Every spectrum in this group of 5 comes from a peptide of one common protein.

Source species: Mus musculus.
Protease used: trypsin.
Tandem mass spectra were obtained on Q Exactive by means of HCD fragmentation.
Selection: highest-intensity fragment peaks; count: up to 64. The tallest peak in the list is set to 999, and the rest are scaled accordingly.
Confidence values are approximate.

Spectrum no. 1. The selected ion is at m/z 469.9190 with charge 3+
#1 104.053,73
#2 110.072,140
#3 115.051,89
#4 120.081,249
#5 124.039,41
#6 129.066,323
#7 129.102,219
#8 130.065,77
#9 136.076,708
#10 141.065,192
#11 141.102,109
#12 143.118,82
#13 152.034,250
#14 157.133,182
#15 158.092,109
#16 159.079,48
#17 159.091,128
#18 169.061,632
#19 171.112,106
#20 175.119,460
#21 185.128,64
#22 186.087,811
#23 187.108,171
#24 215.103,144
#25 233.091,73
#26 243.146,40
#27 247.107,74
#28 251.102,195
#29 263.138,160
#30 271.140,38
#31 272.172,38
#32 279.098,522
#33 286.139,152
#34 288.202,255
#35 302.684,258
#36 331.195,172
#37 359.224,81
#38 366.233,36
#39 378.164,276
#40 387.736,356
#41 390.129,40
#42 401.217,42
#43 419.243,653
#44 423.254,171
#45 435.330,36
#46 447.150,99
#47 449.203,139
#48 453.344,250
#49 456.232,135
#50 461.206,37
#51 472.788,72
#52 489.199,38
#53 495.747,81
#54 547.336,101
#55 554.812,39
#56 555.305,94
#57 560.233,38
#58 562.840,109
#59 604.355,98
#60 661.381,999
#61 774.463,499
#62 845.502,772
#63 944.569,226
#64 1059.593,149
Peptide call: GQYDVAIK(gg)MIR
Conf.: 99%
Fragment ions: 175.119 [y1], 288.202 [y2], 419.243 [y3], 661.381 [y4], 331.195 [y4^2+], 774.463 [y5], 387.736 [y5^2+], 845.502 [y6], 423.254 [y6^2+], 944.569 [y7], 472.788 [y7^2+], 1059.593 [y8], 186.087 [b2], 169.061 [b2-17], 447.150 [b4-17], 158.092 [a2], 143.118 [int. VA-28], 157.133 [int. AI-28], 171.112 [int. VA], 185.128 [int. AI], 187.108 [int. DV-28], 215.103 [int. DV], 251.102 [int. YD-28], 279.098 [int. YD], 286.139 [int. DVA], 378.164 [int. YDV], 449.203 [int. YDVA], 104.053 [immonium M], 136.076 [immonium Y]

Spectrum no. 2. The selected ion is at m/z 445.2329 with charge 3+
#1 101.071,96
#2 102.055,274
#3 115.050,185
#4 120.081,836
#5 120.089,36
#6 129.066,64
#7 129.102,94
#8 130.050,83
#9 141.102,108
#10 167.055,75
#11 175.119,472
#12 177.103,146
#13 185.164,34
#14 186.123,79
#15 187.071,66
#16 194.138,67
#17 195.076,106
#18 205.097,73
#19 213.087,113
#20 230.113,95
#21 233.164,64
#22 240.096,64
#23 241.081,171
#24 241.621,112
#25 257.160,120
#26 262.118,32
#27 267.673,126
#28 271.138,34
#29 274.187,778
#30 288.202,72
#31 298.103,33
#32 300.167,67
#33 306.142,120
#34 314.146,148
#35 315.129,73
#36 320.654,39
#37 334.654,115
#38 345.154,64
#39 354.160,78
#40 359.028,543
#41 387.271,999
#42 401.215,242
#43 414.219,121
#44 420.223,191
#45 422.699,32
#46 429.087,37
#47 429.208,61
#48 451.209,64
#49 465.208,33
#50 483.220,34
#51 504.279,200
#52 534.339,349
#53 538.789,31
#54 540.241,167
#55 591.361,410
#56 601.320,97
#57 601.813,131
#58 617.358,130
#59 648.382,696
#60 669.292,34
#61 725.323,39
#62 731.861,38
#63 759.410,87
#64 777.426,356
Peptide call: QEGK(gg)EGGFIVR
Conf.: 99%
Fragment ions: 175.119 [y1], 274.187 [y2], 387.271 [y3], 194.138 [y3^2+], 534.339 [y4], 267.673 [y4^2+], 591.361 [y5], 648.382 [y6], 777.426 [y7], 315.129 [b3], 257.160 [y2-17], 759.410 [y7-18], 240.096 [b2-18], 241.081 [b2-17], 298.103 [b3-17], 540.241 [b4-17], 334.654 [b5-18^2+], 725.323 [b6-18], 465.208 [b8-18^2+], 101.071 [a1], 230.113 [a2], 115.050 [int. GG], 177.103 [int. GF-28], 187.071 [int. EG], 205.097 [int. GF], 262.118 [int. GGF], 300.167 [int. GK(gg)], 429.208 [int. EGK(gg)], 102.055 [immonium E], 120.081 [immonium F]

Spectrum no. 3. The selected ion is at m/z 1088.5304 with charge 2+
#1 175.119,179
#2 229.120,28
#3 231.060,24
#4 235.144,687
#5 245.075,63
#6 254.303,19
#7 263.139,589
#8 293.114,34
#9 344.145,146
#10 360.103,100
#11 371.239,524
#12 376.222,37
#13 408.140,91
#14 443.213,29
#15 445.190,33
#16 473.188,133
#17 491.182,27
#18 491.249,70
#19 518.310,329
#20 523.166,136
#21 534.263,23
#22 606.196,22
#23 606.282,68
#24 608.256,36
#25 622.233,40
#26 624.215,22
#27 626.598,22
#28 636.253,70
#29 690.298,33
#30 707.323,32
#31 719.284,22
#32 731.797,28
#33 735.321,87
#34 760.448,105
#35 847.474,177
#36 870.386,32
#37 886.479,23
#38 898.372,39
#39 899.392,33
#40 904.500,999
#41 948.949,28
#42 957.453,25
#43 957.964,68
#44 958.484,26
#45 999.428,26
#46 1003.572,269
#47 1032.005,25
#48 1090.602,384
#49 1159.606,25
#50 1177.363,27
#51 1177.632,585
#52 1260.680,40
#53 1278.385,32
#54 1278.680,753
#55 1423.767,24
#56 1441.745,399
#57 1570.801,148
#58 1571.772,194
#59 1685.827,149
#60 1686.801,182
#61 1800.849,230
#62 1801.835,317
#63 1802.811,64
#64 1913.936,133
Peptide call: YVLDDEYTSSVGSK(gg)FPVR
Conf.: 99%
Fragment ions: 175.119 [y1], 371.239 [y3], 518.310 [y4], 760.448 [y5], 847.474 [y6], 904.500 [y7], 1003.572 [y8], 1090.602 [y9], 1177.632 [y10], 1278.680 [y11], 1441.745 [y12], 1570.801 [y13], 1685.827 [y14], 1800.849 [y15], 1913.936 [y16], 957.453 [y16^2+], 263.139 [b2], 376.222 [b3], 491.249 [b4], 606.282 [b5], 735.321 [b6], 898.372 [b7], 999.428 [b8], 886.479 [y7-18], 1159.606 [y10-18], 1260.680 [y11-18], 948.949 [y16-17^2+], 235.144 [a2], 707.323 [a6], 870.386 [a7], 229.120 [int. LD], 231.060 [int. DD], 245.075 [int. DE], 293.114 [int. EY], 344.145 [int. LDD], 360.103 [int. DDE], 408.140 [int. DEY], 443.213 [int. VLDD], 473.188 [int. LDDE], 523.166 [int. DDEY]

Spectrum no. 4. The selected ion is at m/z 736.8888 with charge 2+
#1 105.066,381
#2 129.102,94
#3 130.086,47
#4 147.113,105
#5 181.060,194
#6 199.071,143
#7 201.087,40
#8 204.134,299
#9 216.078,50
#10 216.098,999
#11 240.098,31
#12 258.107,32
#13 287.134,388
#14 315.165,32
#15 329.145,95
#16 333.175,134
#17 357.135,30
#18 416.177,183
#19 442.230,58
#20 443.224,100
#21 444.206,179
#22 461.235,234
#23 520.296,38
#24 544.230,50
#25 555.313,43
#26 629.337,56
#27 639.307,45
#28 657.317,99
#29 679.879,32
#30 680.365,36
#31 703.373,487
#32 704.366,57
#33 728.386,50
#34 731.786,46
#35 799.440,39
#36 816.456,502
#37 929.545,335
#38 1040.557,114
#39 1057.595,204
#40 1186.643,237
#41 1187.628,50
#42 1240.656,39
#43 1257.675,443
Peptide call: SQAEQLLK(gg)QEGK
Conf.: 99%
Fragment ions: 147.113 [y1], 204.134 [y2], 333.175 [y3], 461.235 [y4], 703.373 [y5], 816.456 [y6], 929.545 [y7], 1057.595 [y8], 1186.643 [y9], 1257.675 [y10], 629.337 [y10^2+], 216.098 [b2], 287.134 [b3], 416.177 [b4], 544.230 [b5], 657.317 [b6], 129.102 [y1-18], 130.086 [y1-17], 315.165 [y3-18], 443.224 [y4-18], 444.206 [y4-17], 520.296 [y8-18^2+], 1240.656 [y10-17], 199.071 [b2-17], 639.307 [b6-18], 201.087 [int. AE], 240.098 [int. EQ-18], 258.107 [int. EQ], 329.145 [int. QAE], 442.230 [int. AEQL]

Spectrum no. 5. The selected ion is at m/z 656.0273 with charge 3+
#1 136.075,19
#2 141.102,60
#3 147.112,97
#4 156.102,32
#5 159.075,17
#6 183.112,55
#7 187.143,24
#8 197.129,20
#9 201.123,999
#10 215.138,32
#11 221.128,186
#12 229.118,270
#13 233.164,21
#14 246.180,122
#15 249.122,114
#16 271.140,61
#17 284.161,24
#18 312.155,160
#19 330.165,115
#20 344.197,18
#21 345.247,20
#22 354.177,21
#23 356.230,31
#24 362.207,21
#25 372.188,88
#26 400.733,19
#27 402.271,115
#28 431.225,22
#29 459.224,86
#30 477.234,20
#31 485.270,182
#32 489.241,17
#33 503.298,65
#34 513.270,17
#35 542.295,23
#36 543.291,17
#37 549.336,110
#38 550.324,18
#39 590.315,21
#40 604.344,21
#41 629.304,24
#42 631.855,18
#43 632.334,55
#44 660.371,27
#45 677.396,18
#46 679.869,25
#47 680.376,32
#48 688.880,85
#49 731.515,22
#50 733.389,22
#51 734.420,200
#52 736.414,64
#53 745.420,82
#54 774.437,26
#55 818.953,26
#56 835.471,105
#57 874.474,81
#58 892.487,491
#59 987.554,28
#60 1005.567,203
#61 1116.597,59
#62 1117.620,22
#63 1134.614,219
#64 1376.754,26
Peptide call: DLTFLK(gg)ELGTGQFGVVK
Conf.: 99%
Fragment ions: 147.112 [y1], 246.180 [y2], 345.247 [y3], 402.271 [y4], 549.336 [y5], 677.396 [y6], 734.420 [y7], 835.471 [y8], 892.487 [y9], 1005.567 [y10], 1134.614 [y11], 1376.754 [y12], 688.880 [y12^2+], 745.420 [y13^2+], 818.953 [y14^2+], 229.118 [b2], 330.165 [b3], 477.234 [b4], 590.315 [b5], 660.371 [y6-17], 874.474 [y9-18], 987.554 [y10-18], 1116.597 [y11-18], 679.869 [y12-18^2+], 736.414 [y13-18^2+], 312.155 [b3-18], 459.224 [b4-18], 201.123 [a2], 159.075 [int. GT], 187.143 [int. LT-28], 197.129 [int. LT-18], 215.138 [int. LT], 221.128 [int. TF-28], 249.122 [int. TF], 344.197 [int. LTF-18], 354.177 [int. K(gg)E-18], 356.230 [int. LK(gg)], 362.207 [int. LTF], 372.188 [int. K(gg)E], 485.270 [int. LK(gg)E], 503.298 [int. FLK(gg)], 542.295 [int. K(gg)ELG], 604.344 [int. TFLK(gg)], 680.376 [y12-18^2+ M+1]

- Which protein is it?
  Tyrosine-protein kinase BTK (Btk, P35991).

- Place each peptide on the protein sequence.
  SQAEQLLKQEGK (289-300), QEGKEGGFIVR (297-307), DLTFLKELGTGQFGVVK (401-417), GQYDVAIKMIR (423-433), YVLDDEYTSSVGSKFPVR (545-562).

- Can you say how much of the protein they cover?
  10% of the protein: 65 of 659 residues.